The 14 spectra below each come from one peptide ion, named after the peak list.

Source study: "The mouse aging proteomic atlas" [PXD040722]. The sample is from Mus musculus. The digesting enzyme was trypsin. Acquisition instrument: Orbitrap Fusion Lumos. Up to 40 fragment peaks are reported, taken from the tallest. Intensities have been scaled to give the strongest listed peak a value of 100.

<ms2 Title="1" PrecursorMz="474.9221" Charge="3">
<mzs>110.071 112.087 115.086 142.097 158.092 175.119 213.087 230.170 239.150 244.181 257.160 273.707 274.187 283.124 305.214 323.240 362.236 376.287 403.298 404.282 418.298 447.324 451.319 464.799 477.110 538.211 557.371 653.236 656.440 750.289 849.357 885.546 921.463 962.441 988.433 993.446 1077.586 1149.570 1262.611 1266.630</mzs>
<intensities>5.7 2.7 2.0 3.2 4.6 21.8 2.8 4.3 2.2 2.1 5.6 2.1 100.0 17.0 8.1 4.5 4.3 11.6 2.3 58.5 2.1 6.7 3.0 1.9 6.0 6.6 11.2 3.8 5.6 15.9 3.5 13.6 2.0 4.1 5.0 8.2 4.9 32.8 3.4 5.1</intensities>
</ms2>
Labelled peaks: 175.12 -> y1 +R | 274.19 -> y2 +V | 538.21 -> y4 +C[+45.9877]D | 653.24 -> y5 +D | 750.29 -> y6 +P | 849.36 -> y7 +V | 962.44 -> y8 +L | 885.55 -> b5 | 1149.57 -> b7 +C[+45.9877]D | 158.09 -> y1-NH3 | 257.16 -> y2-NH3 | 557.37 -> b2-NH3 | 656.44 -> b3-NH3 | 213.09 -> PD internal | 477.11 -> PDC[+45.9877]D internal | 112.09 -> imm R-NH3 | 305.21 -> tag ion
Plausible peptides: {"[+304.2071]-RLVPDC[+45.9877]DVR": "probable"}
From protein: Hexokinase-2 (Hk2, O08528)

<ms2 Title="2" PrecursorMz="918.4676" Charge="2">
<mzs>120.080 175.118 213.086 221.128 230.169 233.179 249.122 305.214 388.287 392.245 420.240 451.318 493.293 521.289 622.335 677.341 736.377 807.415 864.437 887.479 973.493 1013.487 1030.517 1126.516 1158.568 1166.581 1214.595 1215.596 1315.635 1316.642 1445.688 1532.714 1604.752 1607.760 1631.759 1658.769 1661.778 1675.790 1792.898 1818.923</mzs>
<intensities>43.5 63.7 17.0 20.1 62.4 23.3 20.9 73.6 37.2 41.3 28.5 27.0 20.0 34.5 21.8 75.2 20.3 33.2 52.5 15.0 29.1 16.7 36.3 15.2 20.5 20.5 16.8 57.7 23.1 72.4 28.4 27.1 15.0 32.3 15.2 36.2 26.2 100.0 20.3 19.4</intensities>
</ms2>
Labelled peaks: 175.12 -> y1 +R | 1214.60 -> y12 | 1315.64 -> y13 +T | 392.25 -> b1 +[TMTpro]-S | 521.29 -> b2 +E | 622.34 -> b3 +T | 736.38 -> b5 +GG | 807.42 -> b6 +A | 864.44 -> b7 +G | 493.29 -> a2 | 120.08 -> imm F | 305.21 -> tag ion
Plausible peptides: {"[TMTpro]-SETGGAGPGFTFTFR": "confident"}
Modifications: a TMTpro tag on the N-terminus
From protein: DnaJ homolog subfamily B member 2 (Dnajb2, Q9QYI5)

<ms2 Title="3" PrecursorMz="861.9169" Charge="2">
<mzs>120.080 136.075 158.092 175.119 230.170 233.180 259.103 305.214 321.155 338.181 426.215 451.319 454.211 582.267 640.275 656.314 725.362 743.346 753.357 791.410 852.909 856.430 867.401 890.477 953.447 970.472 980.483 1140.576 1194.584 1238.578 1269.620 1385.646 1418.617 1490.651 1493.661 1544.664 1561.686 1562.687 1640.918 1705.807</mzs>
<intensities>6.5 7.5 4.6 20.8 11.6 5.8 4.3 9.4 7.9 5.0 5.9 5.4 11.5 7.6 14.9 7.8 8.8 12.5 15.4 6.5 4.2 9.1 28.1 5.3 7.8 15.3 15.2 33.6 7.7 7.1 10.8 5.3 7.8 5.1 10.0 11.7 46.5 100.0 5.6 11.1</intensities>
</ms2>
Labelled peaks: 175.12 -> y1 +R | 338.18 -> y2 +Y | 656.31 -> y5 +GNF | 743.35 -> y6 +S | 856.43 -> y7 +I | 970.47 -> y8 +N | 1140.58 -> y10 +GI | 1269.62 -> y11 +E | 454.21 -> b1 +[+304.2071]-C[+45.9877] | 640.28 -> b3 +EG | 753.36 -> b4 +I | 867.40 -> b5 +N | 980.48 -> b6 +I | 1238.58 -> b9 +SGN | 1385.65 -> b10 +F | 158.09 -> y1-NH3 | 321.16 -> y2-NH3 | 582.27 -> y4-NH3 | 953.45 -> y8-NH3 | 426.22 -> a1 | 725.36 -> a4 | 852.91 -> precursor-H2O 2+ | 259.10 -> SGN internal | 120.08 -> imm F | 136.08 -> imm Y | 305.21 -> tag ion
Plausible peptides: {"[+304.2071]-C[+45.9877]EGINISGNFYR": "probable"}

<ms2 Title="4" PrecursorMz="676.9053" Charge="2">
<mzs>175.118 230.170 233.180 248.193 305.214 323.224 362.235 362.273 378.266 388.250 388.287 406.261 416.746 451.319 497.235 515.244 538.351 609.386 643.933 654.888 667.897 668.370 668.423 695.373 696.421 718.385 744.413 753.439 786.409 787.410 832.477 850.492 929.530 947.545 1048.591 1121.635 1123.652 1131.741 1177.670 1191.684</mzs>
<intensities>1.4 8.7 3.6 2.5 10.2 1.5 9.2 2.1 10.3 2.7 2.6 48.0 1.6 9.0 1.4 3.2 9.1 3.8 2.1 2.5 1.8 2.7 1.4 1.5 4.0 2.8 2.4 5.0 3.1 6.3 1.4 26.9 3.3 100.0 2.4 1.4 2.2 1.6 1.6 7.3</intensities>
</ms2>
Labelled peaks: 451.32 -> y1 +K[TMTpro] | 538.35 -> y2 +S | 609.39 -> y3 +A | 696.42 -> y4 +S | 753.44 -> y5 +G | 850.49 -> y6 +P | 947.55 -> y7 +P | 406.26 -> b1 +[TMTpro]-T | 744.41 -> b5 | 832.48 -> y6-H2O | 416.75 -> y6-H2O 2+ | 929.53 -> y7-H2O | 378.27 -> a1 | 667.90 -> precursor-H2O 2+ | 497.24 -> PPGSAS internal | 305.21 -> tag ion
Plausible peptides: {"[TMTpro]-TPPGSASK[TMTpro]": "confident"}
Modifications: a TMTpro tag on the N-terminus and a TMTpro tag on K8
From protein: Microtubule-associated protein (Mapt, B1AQW2)

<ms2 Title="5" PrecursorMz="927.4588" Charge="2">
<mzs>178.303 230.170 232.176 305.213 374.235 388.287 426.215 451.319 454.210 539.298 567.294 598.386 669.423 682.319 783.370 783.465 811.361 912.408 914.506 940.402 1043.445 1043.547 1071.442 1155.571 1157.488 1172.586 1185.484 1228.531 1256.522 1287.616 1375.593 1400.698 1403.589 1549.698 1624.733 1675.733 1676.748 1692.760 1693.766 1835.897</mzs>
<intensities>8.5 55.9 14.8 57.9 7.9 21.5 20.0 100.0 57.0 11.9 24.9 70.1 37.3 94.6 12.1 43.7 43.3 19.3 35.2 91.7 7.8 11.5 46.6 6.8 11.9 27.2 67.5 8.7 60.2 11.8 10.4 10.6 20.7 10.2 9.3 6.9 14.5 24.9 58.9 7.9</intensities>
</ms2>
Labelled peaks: 451.32 -> y1 +K[+304.2071] | 598.39 -> y2 +F | 669.42 -> y3 +A | 783.47 -> y4 +N | 914.51 -> y5 +M | 1043.55 -> y6 +E | 1172.59 -> y7 +E | 1287.62 -> y8 +D | 1400.70 -> y9 +L | 454.21 -> b1 +[+304.2071]-C[+45.9877] | 567.29 -> b2 +L | 682.32 -> b3 +D | 811.36 -> b4 +E | 940.40 -> b5 +E | 1071.44 -> b6 +M | 1185.48 -> b7 +N | 1256.52 -> b8 +A | 1403.59 -> b9 +F | 1155.57 -> y7-NH3 | 426.22 -> a1 | 539.30 -> a2 | 783.37 -> a4 | 912.41 -> a5 | 1043.45 -> a6 | 1157.49 -> a7 | 1228.53 -> a8 | 1375.59 -> a9 | 305.21 -> tag ion
Plausible peptides: {"[+304.2071]-C[+45.9877]LDEEMNAFK[+304.2071]": "probable"}
From protein: Septin-6 (Septin6, Q9R1T4)

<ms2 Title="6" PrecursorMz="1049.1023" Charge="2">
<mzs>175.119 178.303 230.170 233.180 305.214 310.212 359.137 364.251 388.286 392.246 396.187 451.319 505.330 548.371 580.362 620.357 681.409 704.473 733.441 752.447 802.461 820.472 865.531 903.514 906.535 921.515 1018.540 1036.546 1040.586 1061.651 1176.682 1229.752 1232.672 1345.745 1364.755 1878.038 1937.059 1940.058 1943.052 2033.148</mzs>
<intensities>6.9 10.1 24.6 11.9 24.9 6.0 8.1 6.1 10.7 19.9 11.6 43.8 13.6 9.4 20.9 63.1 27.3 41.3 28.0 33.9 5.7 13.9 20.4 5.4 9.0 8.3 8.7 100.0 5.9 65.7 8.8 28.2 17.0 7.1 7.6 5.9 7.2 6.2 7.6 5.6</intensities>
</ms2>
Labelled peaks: 451.32 -> y1 +K[TMTpro] | 580.36 -> y2 +E | 681.41 -> y3 +T | 752.45 -> y4 +A | 865.53 -> y5 +L | 1061.65 -> y7 +PV | 1176.68 -> y8 +D | 1364.76 -> y10 +ST | 392.25 -> b1 +[TMTpro]-S | 505.33 -> b2 +L | 620.36 -> b3 +D | 733.44 -> b4 +L | 820.47 -> b5 +S | 921.52 -> b6 +T | 1036.55 -> b7 +D | 1232.67 -> b9 +PV | 1345.75 -> b10 +L | 802.46 -> b5-H2O | 903.51 -> b6-H2O | 1018.54 -> b7-H2O | 364.25 -> a1 | 1040.59 -> precursor-NH3 2+ | 310.21 -> PVL internal | 305.21 -> tag ion
Plausible peptides: {"[TMTpro]-SLDLSTDPVLATEK[TMTpro]": "confident"}
Modifications: a TMTpro tag on the N-terminus and a TMTpro tag on K14
From protein: Angiotensinogen (Agt, P11859)

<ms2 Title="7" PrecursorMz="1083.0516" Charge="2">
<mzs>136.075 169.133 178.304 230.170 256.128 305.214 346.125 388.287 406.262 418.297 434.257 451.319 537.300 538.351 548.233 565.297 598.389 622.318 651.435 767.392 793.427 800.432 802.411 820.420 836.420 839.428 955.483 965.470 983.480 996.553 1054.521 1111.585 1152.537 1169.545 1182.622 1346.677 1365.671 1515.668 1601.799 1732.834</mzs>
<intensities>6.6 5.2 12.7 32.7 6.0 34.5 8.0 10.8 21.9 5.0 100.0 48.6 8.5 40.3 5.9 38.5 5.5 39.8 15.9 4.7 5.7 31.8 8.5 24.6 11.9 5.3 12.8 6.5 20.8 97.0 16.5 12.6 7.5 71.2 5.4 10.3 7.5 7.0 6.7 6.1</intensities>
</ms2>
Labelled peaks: 451.32 -> y1 +K[+304.2071] | 538.35 -> y2 +S | 651.44 -> y3 +L | 800.43 -> y4 +C[+45.9877] | 996.55 -> y6 +PV | 1111.59 -> y7 +D | 1182.62 -> y8 +A | 434.26 -> b1 +[+304.2071]-E | 565.30 -> b2 +M | 622.32 -> b3 +G | 820.42 -> b5 +PT | 983.48 -> b6 +Y | 1054.52 -> b7 +A | 1169.55 -> b8 +D | 1365.67 -> b10 +PV | 802.41 -> b5-H2O | 965.47 -> b6-H2O | 406.26 -> a1 | 537.30 -> a2 | 955.48 -> a6 | 256.13 -> GPT internal | 346.13 -> PVC[+45.9877] internal | 548.23 -> PTYAD internal | 136.08 -> imm Y | 305.21 -> tag ion
Plausible peptides: {"[+304.2071]-EMGPTYADPVC[+45.9877]LSK[+304.2071]": "probable"}
From protein: Ceruloplasmin (Cp, Q61147)

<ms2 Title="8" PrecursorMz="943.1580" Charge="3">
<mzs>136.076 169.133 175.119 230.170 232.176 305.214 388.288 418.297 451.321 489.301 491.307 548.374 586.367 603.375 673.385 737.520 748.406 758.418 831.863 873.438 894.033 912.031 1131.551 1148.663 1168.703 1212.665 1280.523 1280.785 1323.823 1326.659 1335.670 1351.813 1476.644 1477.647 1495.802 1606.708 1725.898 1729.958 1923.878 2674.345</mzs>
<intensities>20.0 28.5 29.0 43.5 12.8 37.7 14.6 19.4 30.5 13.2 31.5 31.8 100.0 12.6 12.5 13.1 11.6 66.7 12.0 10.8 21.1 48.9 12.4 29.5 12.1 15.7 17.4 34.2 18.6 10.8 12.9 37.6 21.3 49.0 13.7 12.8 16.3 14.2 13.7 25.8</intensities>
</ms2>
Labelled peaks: 175.12 -> y1 +R | 586.37 -> y6 | 758.42 -> y8 +GD | 873.44 -> y9 +D | 1280.52 -> y12 +C[+45.9877]EE | 1476.64 -> y14 +PV | 737.52 -> b1 +[+304.2071]-K[+304.2071] | 1280.79 -> b7 | 1351.81 -> b8 +A | 603.38 -> b6-H2O 2+ | 1323.82 -> a8 | 305.21 -> tag ion
Plausible peptides: {"[+304.2071]-K[+304.2071]GISQTGAPVC[+45.9877]EEDGDAGLGIR": "probable"}

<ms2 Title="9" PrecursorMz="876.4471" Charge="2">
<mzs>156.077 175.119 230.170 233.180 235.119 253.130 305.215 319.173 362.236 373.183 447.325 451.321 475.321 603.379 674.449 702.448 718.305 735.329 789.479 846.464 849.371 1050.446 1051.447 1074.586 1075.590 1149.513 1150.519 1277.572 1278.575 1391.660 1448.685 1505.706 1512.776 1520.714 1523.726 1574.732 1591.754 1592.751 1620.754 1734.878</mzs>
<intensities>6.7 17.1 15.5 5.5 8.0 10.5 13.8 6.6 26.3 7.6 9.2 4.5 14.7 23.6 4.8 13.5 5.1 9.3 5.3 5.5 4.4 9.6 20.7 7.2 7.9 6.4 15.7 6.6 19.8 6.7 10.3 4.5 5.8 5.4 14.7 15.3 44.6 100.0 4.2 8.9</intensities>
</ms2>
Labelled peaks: 175.12 -> y1 +R | 319.17 -> y3 +GS | 735.33 -> y7 | 849.37 -> y8 +N | 1050.45 -> y10 +SN | 1149.51 -> y11 +V | 1277.57 -> y12 +Q | 362.24 -> b1 +[+304.2071]-G | 475.32 -> b2 +I | 603.38 -> b3 +Q | 702.45 -> b4 +V | 789.48 -> b5 +S | 1074.59 -> b8 +NNG | 718.31 -> y7-NH3 | 447.33 -> a2 | 674.45 -> a4 | 305.22 -> tag ion | 1075.59 -> b8 iso1
Plausible peptides: {"[+304.2071]-GIQVSNNGPC[+45.9877]LGSR": "probable"}
From protein: Long-chain-fatty-acid--CoA ligase 1 (Acsl1, P41216)

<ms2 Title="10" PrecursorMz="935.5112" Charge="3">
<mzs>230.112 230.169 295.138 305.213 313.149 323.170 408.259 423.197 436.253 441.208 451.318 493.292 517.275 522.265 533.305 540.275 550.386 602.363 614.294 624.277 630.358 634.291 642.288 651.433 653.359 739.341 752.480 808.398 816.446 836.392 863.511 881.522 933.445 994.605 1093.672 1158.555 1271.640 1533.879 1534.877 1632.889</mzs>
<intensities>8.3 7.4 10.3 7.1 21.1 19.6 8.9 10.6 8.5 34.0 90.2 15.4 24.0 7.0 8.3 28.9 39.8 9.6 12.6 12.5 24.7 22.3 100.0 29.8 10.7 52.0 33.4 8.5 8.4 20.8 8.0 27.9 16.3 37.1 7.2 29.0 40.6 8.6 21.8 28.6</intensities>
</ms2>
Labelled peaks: 451.32 -> y1 +K[+304.2071] | 550.39 -> y2 +V | 651.43 -> y3 +T | 752.48 -> y4 +T | 881.52 -> y5 +E | 994.61 -> y6 +I | 1093.67 -> y7 +V | 1533.88 -> y11 | 493.29 -> b2 +[+304.2071]-TS | 642.29 -> b3 +C[+45.9877] | 739.34 -> b4 +P | 836.39 -> b5 +P | 933.45 -> b6 +P | 1158.56 -> b8 +PQ | 1271.64 -> b9 +I | 863.51 -> y5-H2O | 602.36 -> y8-H2O 2+ | 624.28 -> b3-H2O | 614.29 -> a3 | 808.40 -> a5 | 230.11 -> TQ internal | 295.14 -> PNT-H2O internal | 313.15 -> PNT internal | 323.17 -> PPQ internal | 436.25 -> PPQI internal | 441.21 -> PNTQ internal | 517.28 -> PPPPQ internal | 533.31 -> PPPQI internal | 540.28 -> PNTQV internal | 630.36 -> PPPPQI internal | 653.36 -> PNTQVI internal | 305.21 -> tag ion
Plausible peptides: {"[+304.2071]-TSC[+45.9877]PPPPQIPNTQVIETTVK[+304.2071]": "probable"}
From protein: Complement factor H (Cfh, P06909)

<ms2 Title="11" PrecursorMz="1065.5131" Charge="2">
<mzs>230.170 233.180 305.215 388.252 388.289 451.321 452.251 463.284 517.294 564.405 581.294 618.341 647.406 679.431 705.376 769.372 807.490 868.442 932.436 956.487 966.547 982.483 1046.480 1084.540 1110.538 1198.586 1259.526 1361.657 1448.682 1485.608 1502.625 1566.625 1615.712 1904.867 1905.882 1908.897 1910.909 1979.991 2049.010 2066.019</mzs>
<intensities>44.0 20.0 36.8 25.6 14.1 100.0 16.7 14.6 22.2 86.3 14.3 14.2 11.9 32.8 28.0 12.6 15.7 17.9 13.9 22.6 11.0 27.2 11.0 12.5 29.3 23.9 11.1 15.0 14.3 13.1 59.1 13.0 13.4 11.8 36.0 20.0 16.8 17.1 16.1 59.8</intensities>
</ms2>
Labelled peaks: 451.32 -> y1 +K[+304.2071] | 564.41 -> y2 +L | 679.43 -> y3 +D | 807.49 -> y4 +Q | 956.49 -> y5 +C[+45.9877] | 1084.54 -> y6 +Q | 1198.59 -> y7 +N | 1361.66 -> y8 +Y | 1448.68 -> y9 +S | 452.25 -> b1 +[+304.2071]-M[+15.9949] | 581.29 -> b2 +E | 769.37 -> b4 +TS | 932.44 -> b5 +Y | 1046.48 -> b6 +N | 1566.63 -> b10 | 517.29 -> b2-CH4SO | 618.34 -> b3-CH4SO | 705.38 -> b4-CH4SO | 868.44 -> b5-CH4SO | 982.48 -> b6-CH4SO | 1110.54 -> b7-CH4SO | 1502.63 -> b10-CH4SO | 1615.71 -> b11-CH4SO | 305.22 -> tag ion
Plausible peptides: {"[+304.2071]-M[+15.9949]ETSYNQC[+45.9877]QDLK[+304.2071]": "probable"}
From protein: CAP-Gly domain-containing linker protein 1 (Clip1, Q922J3)

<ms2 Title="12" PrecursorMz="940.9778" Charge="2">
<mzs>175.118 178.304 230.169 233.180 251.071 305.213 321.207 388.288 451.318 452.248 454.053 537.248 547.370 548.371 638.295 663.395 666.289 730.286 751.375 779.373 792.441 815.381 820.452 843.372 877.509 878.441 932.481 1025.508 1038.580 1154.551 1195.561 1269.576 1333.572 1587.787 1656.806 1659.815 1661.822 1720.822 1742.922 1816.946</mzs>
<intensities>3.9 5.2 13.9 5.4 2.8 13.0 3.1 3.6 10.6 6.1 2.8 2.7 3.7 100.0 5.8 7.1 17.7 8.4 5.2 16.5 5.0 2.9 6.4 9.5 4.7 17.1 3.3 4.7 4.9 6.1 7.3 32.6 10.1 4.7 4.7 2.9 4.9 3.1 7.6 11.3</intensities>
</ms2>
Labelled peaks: 451.32 -> y1 +K[+304.2071] | 548.37 -> y2 +P | 663.40 -> y3 +D | 792.44 -> y4 +E | 1038.58 -> y6 +VF | 452.25 -> b1 +[+304.2071]-M[+15.9949] | 730.29 -> b3 +C[+45.9877]E | 843.37 -> b4 +I | 1333.57 -> b8 | 537.25 -> b2-CH4SO | 666.29 -> b3-CH4SO | 779.37 -> b4-CH4SO | 878.44 -> b5-CH4SO | 1025.51 -> b6-CH4SO | 1154.55 -> b7-CH4SO | 1269.58 -> b8-CH4SO | 815.38 -> a4 | 305.21 -> tag ion
Plausible peptides: {"[+304.2071]-M[+15.9949]C[+45.9877]EIVFEDPK[+304.2071]": "probable"}
From protein: Bifunctional glutamate/proline--tRNA ligase (Eprs1, Q8CGC7)

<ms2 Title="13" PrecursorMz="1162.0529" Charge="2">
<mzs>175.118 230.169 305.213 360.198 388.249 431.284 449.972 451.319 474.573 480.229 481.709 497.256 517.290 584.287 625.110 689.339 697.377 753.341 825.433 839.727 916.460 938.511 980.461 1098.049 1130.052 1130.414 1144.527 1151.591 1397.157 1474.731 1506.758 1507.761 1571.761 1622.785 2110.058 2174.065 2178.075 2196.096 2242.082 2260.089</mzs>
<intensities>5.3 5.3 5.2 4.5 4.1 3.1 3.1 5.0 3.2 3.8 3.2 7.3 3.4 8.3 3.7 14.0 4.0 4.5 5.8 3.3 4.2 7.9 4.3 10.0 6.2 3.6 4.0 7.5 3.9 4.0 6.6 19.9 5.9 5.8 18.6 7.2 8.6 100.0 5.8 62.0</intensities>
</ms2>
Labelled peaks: 175.12 -> y1 +R | 360.20 -> y3 +AN | 497.26 -> y4 +H | 584.29 -> y5 +S | 697.38 -> y6 +L | 825.43 -> y7 +Q | 938.51 -> y8 +I | 753.34 -> b4 | 980.46 -> b6 +LN | 480.23 -> y4-NH3 | 1506.76 -> y13-CH4SO | 517.29 -> b2-CH4SO | 689.34 -> b4-CH4SO | 916.46 -> b6-CH4SO | 1130.05 -> precursor-CH4SO 2+ | 305.21 -> tag ion
Plausible peptides: {"[TMTpro]-M[Oxidation]EGDLNEM[Oxidation]EIQLSHANR": "probable"}
Modifications: a TMTpro tag on the N-terminus, oxidation on M1 and oxidation on M8

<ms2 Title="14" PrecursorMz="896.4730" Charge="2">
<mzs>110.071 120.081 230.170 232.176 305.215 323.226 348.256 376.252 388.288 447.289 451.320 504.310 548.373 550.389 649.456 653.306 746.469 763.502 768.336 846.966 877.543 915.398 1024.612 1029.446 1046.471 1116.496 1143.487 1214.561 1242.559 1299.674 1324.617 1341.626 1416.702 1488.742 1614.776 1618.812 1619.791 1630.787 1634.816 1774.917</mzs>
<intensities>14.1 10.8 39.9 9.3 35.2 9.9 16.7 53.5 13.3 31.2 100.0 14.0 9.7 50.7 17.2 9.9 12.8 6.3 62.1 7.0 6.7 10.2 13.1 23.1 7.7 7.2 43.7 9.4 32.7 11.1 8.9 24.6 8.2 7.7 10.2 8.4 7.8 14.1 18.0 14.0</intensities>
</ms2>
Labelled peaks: 451.32 -> y1 +K[+304.2071] | 550.39 -> y2 +V | 649.46 -> y3 +V | 763.50 -> y4 +N | 877.54 -> y5 +N | 1024.61 -> y6 +F | 1416.70 -> y10 | 376.25 -> b1 +[+304.2071]-A | 447.29 -> b2 +A | 504.31 -> b3 +G | 653.31 -> b4 +C[+45.9877] | 768.34 -> b5 +D | 915.40 -> b6 +F | 1029.45 -> b7 +N | 1143.49 -> b8 +N | 1242.56 -> b9 +V | 1341.63 -> b10 +V | 746.47 -> y4-NH3 | 348.26 -> a1 | 1214.56 -> a9 | 120.08 -> imm F | 305.22 -> tag ion
Plausible peptides: {"[+304.2071]-AAGC[+45.9877]DFNNVVK[+304.2071]": "probable"}
From protein: 2-iminobutanoate/2-iminopropanoate deaminase (Rida, P52760)